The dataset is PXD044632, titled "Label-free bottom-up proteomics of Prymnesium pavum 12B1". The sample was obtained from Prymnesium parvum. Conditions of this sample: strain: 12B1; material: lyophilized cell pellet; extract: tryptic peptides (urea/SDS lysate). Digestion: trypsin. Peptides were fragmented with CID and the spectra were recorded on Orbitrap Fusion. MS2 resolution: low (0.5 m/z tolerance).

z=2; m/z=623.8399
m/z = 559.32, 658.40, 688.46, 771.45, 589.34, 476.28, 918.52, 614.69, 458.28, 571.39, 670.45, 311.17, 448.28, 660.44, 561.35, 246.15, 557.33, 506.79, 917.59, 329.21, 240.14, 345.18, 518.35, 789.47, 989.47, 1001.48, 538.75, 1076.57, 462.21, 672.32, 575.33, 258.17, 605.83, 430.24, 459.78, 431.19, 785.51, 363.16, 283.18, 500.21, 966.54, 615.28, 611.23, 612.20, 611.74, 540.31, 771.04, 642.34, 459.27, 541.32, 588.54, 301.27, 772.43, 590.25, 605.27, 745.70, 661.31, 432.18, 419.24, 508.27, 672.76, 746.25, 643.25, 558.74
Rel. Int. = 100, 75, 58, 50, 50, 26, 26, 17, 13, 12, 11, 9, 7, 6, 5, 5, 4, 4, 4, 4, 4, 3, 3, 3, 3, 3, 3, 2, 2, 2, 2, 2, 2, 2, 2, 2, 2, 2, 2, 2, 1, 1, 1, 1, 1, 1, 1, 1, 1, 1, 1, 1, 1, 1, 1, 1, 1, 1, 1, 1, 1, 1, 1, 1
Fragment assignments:
mz,ion
240.14,b3-H2O
246.15,y2
311.17,b4-H2O
329.21,b4
448.28,a5
458.28,b5-H2O
459.27,b5-H2O 13C
462.21,y4
476.28,b5
538.75,y10²⁺
559.32,y5
561.35,a6
571.39,b6-H2O
589.34,b6
590.25,b6 13C
614.69,precursor-H2O²⁺
658.40,y6
660.44,a7
670.45,b7-H2O
688.46,b7
771.45,y7
772.43,y7 13C
918.52,y8
989.47,y9
1001.48,b10
1076.57,y10
Match: GLSAFIVPTDAR
Estimated confidence: almost certain
Runners-up: nothing close
Formula: C56H91N15O17 | Mass error: -5.2 ppm | Cleavages seen: 8 of 11 | Protein: Short-chain specific acyl-CoA dehydrogenase, mitochondrial (AB1Y20_011626, A0AB34IKB8) | Neutral mass: 1245.665 Da